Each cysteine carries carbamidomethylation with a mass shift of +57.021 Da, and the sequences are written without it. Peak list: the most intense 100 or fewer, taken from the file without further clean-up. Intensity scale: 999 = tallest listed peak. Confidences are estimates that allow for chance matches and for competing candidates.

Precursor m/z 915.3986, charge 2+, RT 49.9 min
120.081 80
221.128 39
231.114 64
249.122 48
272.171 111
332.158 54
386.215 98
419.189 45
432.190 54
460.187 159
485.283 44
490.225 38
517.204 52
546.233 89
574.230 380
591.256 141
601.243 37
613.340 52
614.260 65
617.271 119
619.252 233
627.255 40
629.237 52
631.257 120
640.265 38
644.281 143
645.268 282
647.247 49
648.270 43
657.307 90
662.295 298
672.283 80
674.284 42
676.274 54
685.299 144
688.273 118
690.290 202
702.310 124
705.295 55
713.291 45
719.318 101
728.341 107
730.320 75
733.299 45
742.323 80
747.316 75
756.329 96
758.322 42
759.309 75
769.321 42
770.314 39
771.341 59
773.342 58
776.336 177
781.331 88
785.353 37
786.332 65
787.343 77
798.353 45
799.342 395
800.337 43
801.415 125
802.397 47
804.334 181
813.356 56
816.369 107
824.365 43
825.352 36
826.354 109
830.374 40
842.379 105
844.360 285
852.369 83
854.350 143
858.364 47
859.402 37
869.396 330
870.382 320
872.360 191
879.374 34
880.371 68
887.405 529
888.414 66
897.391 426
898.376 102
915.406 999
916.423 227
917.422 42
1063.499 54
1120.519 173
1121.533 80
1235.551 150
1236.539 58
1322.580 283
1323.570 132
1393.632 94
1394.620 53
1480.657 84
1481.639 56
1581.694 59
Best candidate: FTTSASDGFDGMQVNPR
Probability: 90%
Competing matches: -
Mods: none
Theoretical neutral mass: 1828.8050 Da
Intensity explained: 23%
Protein match: DNA, SC005 (AO090005001484, Q2UPW2)
Identified fragments:
- imm(F), 120.081
- a2, 221.128
- b2-H2O, 231.114
- b2, 249.122
- y2, 272.171
- b3-H2O, 332.158
- y3, 386.215
- b4-H2O, 419.189
- y4, 485.283
- b5-H2O, 490.225
- y5, 613.340
- y7, 801.415
- precursor^2, 915.406
- y9, 1063.499
- y10, 1120.519
- y11, 1235.551
- y12, 1322.580
- y13, 1393.632
- y14, 1480.657
- y15, 1581.694

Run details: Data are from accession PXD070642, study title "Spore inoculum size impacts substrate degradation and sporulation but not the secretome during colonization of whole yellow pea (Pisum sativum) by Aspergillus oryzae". Organisms in this study: Lathyrus oleraceus and Aspergillus oryzae RIB40. Proteolytic enzyme: trypsin. Spectrometer: Orbitrap Exploris 480.